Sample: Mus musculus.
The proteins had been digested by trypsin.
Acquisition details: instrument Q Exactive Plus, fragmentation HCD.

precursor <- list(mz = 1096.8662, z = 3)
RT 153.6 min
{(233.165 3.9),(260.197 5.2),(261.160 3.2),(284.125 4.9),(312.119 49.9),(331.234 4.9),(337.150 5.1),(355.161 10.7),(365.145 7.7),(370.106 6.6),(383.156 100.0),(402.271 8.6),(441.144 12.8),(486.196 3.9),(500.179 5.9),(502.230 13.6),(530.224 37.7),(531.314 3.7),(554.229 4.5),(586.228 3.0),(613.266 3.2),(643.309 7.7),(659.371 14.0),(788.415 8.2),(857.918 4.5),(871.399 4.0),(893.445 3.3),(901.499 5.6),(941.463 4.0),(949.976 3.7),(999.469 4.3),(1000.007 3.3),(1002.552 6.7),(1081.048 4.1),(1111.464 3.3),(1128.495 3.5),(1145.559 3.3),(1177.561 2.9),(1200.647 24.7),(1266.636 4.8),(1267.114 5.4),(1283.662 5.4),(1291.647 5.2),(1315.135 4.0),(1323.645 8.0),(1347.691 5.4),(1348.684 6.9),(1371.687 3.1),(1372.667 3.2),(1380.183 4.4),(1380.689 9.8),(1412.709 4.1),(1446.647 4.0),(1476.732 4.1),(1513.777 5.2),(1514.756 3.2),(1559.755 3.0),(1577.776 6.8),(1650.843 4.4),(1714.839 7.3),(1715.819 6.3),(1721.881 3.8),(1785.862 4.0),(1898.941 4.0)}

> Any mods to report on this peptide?
Yes: cyclisation to pyroglutamate on the N-terminus and oxidation on M18.

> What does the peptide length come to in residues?
A total of 30 residues.

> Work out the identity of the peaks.
260.197: y2
331.234: y3
402.271: y4
531.314: y5
659.371: y7
788.415: y8
901.499: y9
1002.552: y10
1200.647: y12
1347.691: y13
1476.732: y14
1577.776: y15
1714.839: y16
857.918: y16^2+
1785.862: y17
893.445: y17^2+
1898.941: y18
949.976: y18^2+
1081.048: y20^2+
1145.559: y21^2+
1323.645: y24^2+
1380.183: y25^2+
312.119: b3
383.156: b4
530.224: b5
643.309: b6
871.399: b8
1128.495: b10
1513.777: y15-CH4SO
1559.755: y15-H2O
1650.843: y16-CH4SO
1721.881: y17-CH4SO
941.463: y18-NH3^2+
1291.647: y24-CH4SO^2+
1315.135: y24-NH3^2+
365.145: b4-H2O
1111.464: b10-NH3
284.125: a3
355.161: a4
502.230: a5
233.165: internal FL-CO
261.160: internal FL
486.196: internal NNQE
1348.684: y13 M+1
1380.689: y25^2+ M+1

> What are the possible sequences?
{"(-17.03)-QAEAFLNNQEYVLAHTEM(+15.99)PTTLEGAEAAIK": "99%"}

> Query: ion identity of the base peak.
m/z 383.156 is due to b4, that is, the first 4 residues (QAEA), charge 1+.

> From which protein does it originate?
Spectrin beta chain, non-erythrocytic 1 (Sptbn1, Q62261), residues 1180 to 1209.

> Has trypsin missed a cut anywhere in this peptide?
No missed sites.

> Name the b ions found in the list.
b3, b4, b5, b6, b8 and b10.